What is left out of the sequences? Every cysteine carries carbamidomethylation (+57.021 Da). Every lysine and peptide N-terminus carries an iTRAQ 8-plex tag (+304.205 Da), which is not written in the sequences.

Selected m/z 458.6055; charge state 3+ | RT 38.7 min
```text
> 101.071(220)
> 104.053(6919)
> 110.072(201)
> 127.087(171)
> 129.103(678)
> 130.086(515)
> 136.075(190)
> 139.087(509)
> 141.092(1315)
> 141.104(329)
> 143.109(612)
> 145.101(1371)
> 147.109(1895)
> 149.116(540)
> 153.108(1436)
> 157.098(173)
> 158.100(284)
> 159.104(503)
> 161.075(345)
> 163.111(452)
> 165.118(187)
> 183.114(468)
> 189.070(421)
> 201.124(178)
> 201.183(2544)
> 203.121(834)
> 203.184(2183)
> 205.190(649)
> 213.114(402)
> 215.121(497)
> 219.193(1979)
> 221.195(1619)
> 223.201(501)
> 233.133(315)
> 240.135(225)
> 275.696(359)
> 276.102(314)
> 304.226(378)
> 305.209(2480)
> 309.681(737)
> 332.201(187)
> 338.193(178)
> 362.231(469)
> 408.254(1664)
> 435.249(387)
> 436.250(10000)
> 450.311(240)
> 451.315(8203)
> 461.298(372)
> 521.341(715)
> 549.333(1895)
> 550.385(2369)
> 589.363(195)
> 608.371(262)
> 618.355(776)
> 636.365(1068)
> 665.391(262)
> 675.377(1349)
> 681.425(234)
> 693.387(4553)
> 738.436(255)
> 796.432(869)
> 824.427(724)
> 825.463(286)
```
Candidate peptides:
1. MISGMVK | 99%
Elemental formula: C46[13C]14H108N14[15N]2O15S2 | Calculated monoisotopic mass: 1372.8032 Da | Matched intensity: 64% | Backbone bonds with an ion: 6 of 6 | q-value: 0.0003 | Stretches of unproven order: none
Fragment annotation: 104.053 imm M, 161.075 internal-GM-CO, 183.114 internal-IS-H2O, 189.070 internal-GM, 201.124 internal-IS, 275.696 y(2)++, 276.102 internal-SGM, 305.209 cleaved tag, 408.254 a(1)+, 436.250 b(1)+, 451.315 y(1)+, 521.341 a(2)+, 549.333 b(2)+, 550.385 y(2)+, 608.371 a(3)+, 618.355 b(3)-H2O+, 636.365 b(3)+, 665.391 a(4)+, 675.377 b(4)-H2O+, 681.425 y(3)+, 693.387 b(4)+, 738.436 y(4)+, 796.432 a(5)+, 824.427 b(5)+

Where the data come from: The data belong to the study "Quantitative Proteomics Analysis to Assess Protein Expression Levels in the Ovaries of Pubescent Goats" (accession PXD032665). Source species: Capra hircus. Sample conditions: strain: Anhui white goat; material: ovary; itraq mix: prepubertal and pubertal ovaries. Proteolytic enzyme: trypsin. MS instrument: Q Exactive HF.